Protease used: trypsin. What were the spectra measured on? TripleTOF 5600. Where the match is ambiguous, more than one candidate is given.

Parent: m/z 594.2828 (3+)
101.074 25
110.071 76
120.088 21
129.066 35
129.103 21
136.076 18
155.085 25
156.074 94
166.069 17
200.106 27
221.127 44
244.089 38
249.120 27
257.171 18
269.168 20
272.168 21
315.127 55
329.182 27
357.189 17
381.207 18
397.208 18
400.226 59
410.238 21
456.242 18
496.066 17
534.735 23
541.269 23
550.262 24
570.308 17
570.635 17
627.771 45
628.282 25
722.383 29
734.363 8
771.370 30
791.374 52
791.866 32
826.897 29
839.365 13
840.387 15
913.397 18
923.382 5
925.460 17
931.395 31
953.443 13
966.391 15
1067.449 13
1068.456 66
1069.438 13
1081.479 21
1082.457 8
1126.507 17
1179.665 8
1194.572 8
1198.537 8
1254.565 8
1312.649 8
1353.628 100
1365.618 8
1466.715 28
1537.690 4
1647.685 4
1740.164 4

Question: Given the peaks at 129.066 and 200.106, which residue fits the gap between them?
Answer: Measured gap 71.040 versus residue mass 71.037: a match to alanine (A).

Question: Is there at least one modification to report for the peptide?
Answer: Modified: yes (carbamidomethylation on C10).

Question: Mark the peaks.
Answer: y1 = 156.074 | y7 = 771.370 | y8 = 931.395 | y9 = 1068.456 | y9++ = 534.735 | y11 = 1254.565 | y11++ = 627.771 | y12 = 1353.628 | y13 = 1466.715 | y14++ = 791.374 | y15++ = 826.897 | b2 = 129.066 | b3 = 200.106 | b4 = 315.127 | y8-H2O = 913.397 | imm. H = 110.071

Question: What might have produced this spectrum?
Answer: AGADIVSVHC[+57.0215]ENASTIH
Certainty: 99%